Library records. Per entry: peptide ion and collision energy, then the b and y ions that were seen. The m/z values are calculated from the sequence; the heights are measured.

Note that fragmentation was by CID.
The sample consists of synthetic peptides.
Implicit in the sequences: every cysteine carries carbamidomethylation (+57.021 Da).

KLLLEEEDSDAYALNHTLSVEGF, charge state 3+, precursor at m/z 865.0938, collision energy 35
242.186: 1 b2
299.202: 12 b5 2+
352.150: 66 y3
355.270: 15 b3
428.245: 8 b7 2+
445.224: 13 y8 2+
451.219: 33 y4
468.354: 15 b4
502.246: 9 y9 2+
529.274: 12 b9 2+
538.251: 47 y5
597.397: 44 b5
622.306: 11 b11 2+
651.335: 29 y6
703.838: 33 b12 2+
711.357: 21 y13 2+
726.440: 100 b6
739.357: 160 b13 2+
752.383: 38 y7
768.870: 81 y14 2+
812.386: 46 y15 2+
852.920: 217 b15 2+
855.482: 196 b7
889.441: 16 y8
921.449: 27 b16 2+
934.421: 20 y17 2+
970.509: 23 b8
971.973: 73 b17 2+
1003.484: 44 y9
1028.515: 347 b18 2+
1057.541: 30 b9
1063.464: 110 y19 2+
1072.031: 179 b19 2+
1116.568: 42 y10
1121.566: 1000 b20 2+
1172.568: 17 b10
1176.547: 31 y21 2+
1186.087: 184 b21 2+
1187.605: 57 y11
1214.598: 403 b22 2+
1243.605: 17 b11
1350.669: 10 y12
1406.669: 11 b12
1477.706: 5 b13
1590.790: 19 b14
1738.792: 1 y16

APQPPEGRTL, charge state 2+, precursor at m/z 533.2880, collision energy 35
169.097: 13 b2
233.150: 8 y2
288.161: 1 y5 2+
297.156: 71 b3
336.687: 264 y6 2+
385.214: 363 y7 2+
389.251: 8 y3
394.208: 23 b4
417.217: 11 b8 2+
446.272: 100 y4
449.243: 30 y8 2+
467.741: 24 b9 2+
491.261: 2 b5
497.769: 189 y9 2+
575.315: 28 y5
620.304: 18 b6
672.367: 180 y6
677.325: 1 b7
769.420: 1000 y7
833.426: 4 b8
897.479: 67 y8
934.474: 2 b9
994.532: 1 y9

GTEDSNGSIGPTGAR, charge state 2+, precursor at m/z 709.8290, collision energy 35
246.156: 11 y2
288.119: 6 b3
303.178: 52 y3
336.195: 9 y7 2+
379.711: 2 y8 2+
403.146: 37 b4
404.225: 8 y4
465.244: 4 y10 2+
490.178: 31 b5
501.278: 217 y5
558.299: 1000 y6
566.273: 15 y12 2+
604.221: 35 b6
630.794: 73 y13 2+
661.242: 64 b7
671.383: 231 y7
681.318: 12 y14 2+
748.274: 34 b8
758.416: 92 y8
815.437: 176 y9
861.358: 201 b9
918.380: 44 b10
929.480: 81 y10
1016.512: 75 y11
1116.480: 35 b12
1131.539: 48 y12
1173.502: 12 b13
1244.539: 24 b14
1260.582: 5 y13

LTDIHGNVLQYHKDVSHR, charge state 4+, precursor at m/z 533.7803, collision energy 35
175.119: 72 y1
200.109: 8 y3 2+
215.139: 465 b2
247.805: 2 y6 3+
249.643: 62 y4 2+
290.658: 37 b5 2+
293.491: 8 y7 3+
307.156: 21 y5 2+
312.178: 164 y2
319.169: 18 b6 2+
330.166: 145 b3
371.204: 108 y6 2+
376.190: 41 b7 2+
390.532: 146 y9 3+
399.210: 140 y3
425.725: 123 b8 2+
428.227: 165 y10 3+
439.733: 186 y7 2+
443.250: 46 b4
461.249: 72 y11 3+
464.574: 36 b12 3+
482.267: 99 b9 2+
498.278: 266 y4
499.264: 100 y12 3+
507.272: 125 b13 3+
518.271: 416 y13 3+
521.265: 599 y8 2+
545.614: 79 b14 3+
578.637: 72 b15 3+
580.309: 96 b5
585.294: 802 y9 2+
601.652: 669 y15 3+
607.648: 3 b16 3+
613.305: 319 y5
627.828: 108 b11 2+
637.330: 23 b6
641.836: 979 y10 2+
653.334: 193 b17 3+
691.370: 258 y11 2+
696.357: 79 b12 2+
741.400: 67 y6
748.392: 87 y12 2+
751.373: 65 b7
760.404: 36 b13 2+
776.903: 1000 y13 2+
817.918: 55 b14 2+
845.432: 166 y14 2+
850.442: 265 b8
867.452: 13 b15 2+
878.459: 37 y7
959.488: 5 y16 2+
963.526: 36 b9
979.498: 14 b17 2+
1041.522: 17 y8
1091.584: 2 b10
1254.648: 11 b11

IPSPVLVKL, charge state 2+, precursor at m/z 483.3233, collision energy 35
211.144: 81 b2
260.197: 109 y2
286.213: 2 y5 2+
298.176: 41 b3
334.739: 35 y6 2+
359.265: 30 y3
378.255: 72 y7 2+
395.229: 2 b4
417.776: 39 b8 2+
426.781: 1000 y8 2+
472.349: 31 y4
494.297: 17 b5
571.418: 18 y5
607.381: 21 b6
668.471: 135 y6
706.450: 186 b7
755.503: 190 y7
834.545: 36 b8
852.555: 128 y8

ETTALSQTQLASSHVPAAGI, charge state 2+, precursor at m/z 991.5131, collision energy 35
331.198: 5 y4
332.145: 5 b3
403.182: 35 b4
428.250: 552 y5
455.243: 3 y10 2+
516.266: 78 b5
527.319: 97 y6
603.298: 12 b6
626.338: 2 y13 2+
664.378: 128 y7
690.367: 3 y14 2+
728.357: 27 b14 2+
731.357: 92 b7
733.884: 36 y15 2+
751.410: 242 y8
777.892: 80 b15 2+
790.426: 67 y16 2+
825.944: 95 y17 2+
826.418: 95 b16 2+
832.405: 114 b8
838.442: 1000 y9
861.936: 267 b17 2+
876.468: 88 y18 2+
897.455: 692 b18 2+
909.479: 569 y10
925.966: 346 b19 2+
960.463: 153 b9
1022.563: 332 y11
1073.547: 191 b10
1144.584: 406 b11
1150.621: 234 y12
1231.616: 81 b12
1251.669: 426 y13
1318.649: 43 b13
1379.728: 175 y14
1455.707: 96 b14
1466.760: 635 y15
1554.776: 979 b15
1579.844: 115 y16
1650.881: 21 y17
1651.829: 5 b16
1722.866: 19 b17
1751.929: 1 y18
1793.903: 4 b18

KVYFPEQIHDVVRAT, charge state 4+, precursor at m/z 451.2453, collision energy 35
120.066: 3 y1
174.106: 1 y3 2+
191.103: 2 y2
196.121: 1 b3 2+
228.171: 30 b2
266.480: 3 y7 3+
269.655: 19 b4 2+
273.174: 3 y5 2+
304.175: 44 y8 3+
318.181: 194 b5 2+
346.861: 124 y9 3+
347.204: 124 y3
381.538: 10 b9 3+
382.703: 284 b6 2+
391.234: 468 b3
446.272: 13 y4
455.759: 101 y8 2+
471.249: 129 y12 3+
503.274: 15 b8 2+
519.788: 779 y9 2+
525.604: 21 y13 3+
537.960: 31 b13 3+
538.302: 971 b4
545.341: 34 y5
558.626: 18 y14 3+
561.639: 21 b14 3+
571.803: 12 b9 2+
584.309: 604 y10 2+
629.317: 15 b10 2+
632.836: 1000 y11 2+
635.355: 35 b5
660.367: 70 y6
706.370: 9 y12 2+
728.385: 109 b12 2+
764.398: 48 b6
797.426: 7 y7
806.436: 3 b13 2+
841.954: 1 b14 2+
892.456: 4 b7
910.510: 1 y8

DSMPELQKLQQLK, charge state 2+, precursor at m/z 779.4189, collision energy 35
260.197: 26 y2
334.107: 11 b3
379.250: 3 y6 2+
388.255: 35 y3
431.159: 9 b4
443.279: 12 y7 2+
465.223: 6 b8 2+
499.821: 75 y8 2+
516.314: 45 y4
521.766: 1 b9 2+
560.202: 29 b5
564.343: 30 y9 2+
585.795: 19 b10 2+
612.869: 1000 y10 2+
629.398: 96 y5
649.824: 49 b11 2+
673.286: 35 b6
678.389: 59 y11 2+
706.366: 56 b12 2+
721.905: 419 y12 2+
757.493: 230 y6
801.345: 26 b7
885.552: 114 y7
929.440: 18 b8
998.636: 119 y8
1042.524: 65 b9
1127.678: 40 y9
1170.582: 48 b10
1224.731: 188 y10
1298.641: 56 b11
1355.771: 4 y11
1411.725: 53 b12

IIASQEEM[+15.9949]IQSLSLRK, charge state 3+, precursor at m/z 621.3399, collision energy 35
227.175: 552 b2
252.169: 10 y4 2+
298.213: 122 b3
303.214: 9 y2
308.711: 9 y5 2+
352.227: 11 y6 2+
385.245: 35 b4
416.256: 21 y7 2+
416.298: 21 y3
472.798: 26 y8 2+
503.330: 39 y4
513.303: 71 b5
546.316: 378 y9 2+
610.837: 147 y10 2+
642.346: 25 b6
675.358: 384 y11 2+
703.446: 30 y6
739.388: 235 y12 2+
771.388: 19 b7
782.904: 1000 y13 2+
831.505: 46 y7
858.453: 43 b15 2+
874.964: 613 y15 2+
918.424: 11 b8
944.589: 7 y8
1031.508: 15 b9
1091.624: 3 y9
1159.566: 7 b10
1220.667: 3 y10
1246.598: 1 b11
1349.709: 1 y11

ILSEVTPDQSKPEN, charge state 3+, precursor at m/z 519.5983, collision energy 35
227.175: 264 b2
244.129: 12 y4 2+
262.103: 6 y2
287.645: 8 y5 2+
314.207: 50 b3
351.674: 39 y6 2+
359.156: 43 y3
409.188: 28 y7 2+
443.250: 37 b4
457.714: 355 y8 2+
487.251: 92 y4
508.238: 1000 y9 2+
542.318: 194 b5
557.772: 28 y10 2+
574.283: 64 y5
599.819: 14 b11 2+
622.294: 27 y11 2+
643.366: 205 b6
648.346: 86 b12 2+
665.810: 607 y12 2+
702.342: 33 y6
712.867: 31 b13 2+
722.352: 39 y13 2+
740.419: 10 b7
817.369: 15 y7
855.446: 33 b8
914.421: 19 y8
983.504: 2 b9
1015.469: 2 y9
1070.536: 1 b10

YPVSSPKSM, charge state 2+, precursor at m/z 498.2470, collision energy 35
150.058: 33 y1
237.090: 164 y2
261.123: 324 b2
275.139: 3 y5 2+
360.192: 218 b3
365.185: 33 y3
368.189: 34 y7 2+
380.205: 35 b7 2+
416.715: 1000 y8 2+
423.721: 129 b8 2+
447.224: 83 b4
462.238: 213 y4
534.256: 70 b5
549.270: 188 y5
631.309: 13 b6
636.302: 640 y6
735.371: 612 y7
759.404: 345 b7
832.423: 126 y8
846.436: 43 b8

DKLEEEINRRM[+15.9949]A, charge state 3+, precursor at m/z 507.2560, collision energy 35
179.110: 1 b3 2+
197.099: 5 y3 2+
237.090: 2 y2
244.129: 63 b2
275.150: 1 y4 2+
308.153: 1 b5 2+
332.171: 2 y5 2+
357.213: 96 b3
372.674: 2 b6 2+
388.713: 129 y6 2+
393.191: 5 y3
429.216: 1 b7 2+
453.235: 97 y7 2+
486.238: 825 b8 2+
486.256: 825 b4
517.756: 85 y8 2+
549.293: 1 y4
564.288: 5 b9 2+
582.277: 416 y9 2+
615.298: 18 b5
638.819: 1000 y10 2+
642.339: 8 b10 2+
663.336: 2 y5
702.867: 5 y11 2+
744.341: 20 b6
857.425: 1 b7
905.462: 1 y7
971.468: 1 b8

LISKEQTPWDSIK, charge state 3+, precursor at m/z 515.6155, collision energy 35
147.113: 1 y1
174.118: 1 y3 2+
227.175: 78 b2
231.632: 1 y4 2+
260.197: 1 y2
286.176: 2 b5 2+
314.207: 2 b3
347.229: 9 y3
350.205: 4 b6 2+
373.198: 100 y6 2+
400.729: 33 b7 2+
423.721: 8 y7 2+
442.302: 1 b4
449.256: 3 b8 2+
462.256: 5 y4
487.751: 5 y8 2+
542.295: 1 b9 2+
552.272: 1 y9 2+
571.345: 1 b5
599.809: 5 b10 2+
616.320: 8 y10 2+
648.335: 7 y5
659.836: 1000 y11 2+
699.404: 9 b6
716.378: 66 y12 2+
745.388: 85 y6
800.451: 26 b7
846.436: 6 y7
974.494: 1 y8
1103.537: 3 y9